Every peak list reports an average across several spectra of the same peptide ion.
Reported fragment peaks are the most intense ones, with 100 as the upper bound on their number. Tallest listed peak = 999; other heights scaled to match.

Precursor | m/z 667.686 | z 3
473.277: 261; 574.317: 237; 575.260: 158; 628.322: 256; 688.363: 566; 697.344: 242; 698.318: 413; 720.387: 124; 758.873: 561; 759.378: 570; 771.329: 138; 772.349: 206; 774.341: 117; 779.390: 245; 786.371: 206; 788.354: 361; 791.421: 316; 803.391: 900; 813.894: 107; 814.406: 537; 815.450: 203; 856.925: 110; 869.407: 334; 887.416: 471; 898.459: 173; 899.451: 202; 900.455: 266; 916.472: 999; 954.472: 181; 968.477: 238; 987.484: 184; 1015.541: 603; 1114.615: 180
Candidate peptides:
- LTLNADC(cam)VVVLDNTALNR | 99%
Modified residues: carbamidomethylation on C7; Intensity explained: 57%; Backbone bonds with an ion: 9 of 17
Peak labels: [(916.472, "y8"), (803.391, "y7"), (1015.541, "y9"), (688.363, "y6"), (887.416, "b8"), (788.354, "b7"), (869.407, "b8-H2O"), (473.277, "y4"), (628.322, "b6"), (968.477, "b9-H2O"), (574.317, "y5"), (786.371, "y7-NH3"), (899.451, "y8-NH3"), (1114.615, "y10"), (898.459, "y8-H2O"), (771.329, "b7-NH3")]

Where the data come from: The sample is from Zea mays. Fragmentation | CID.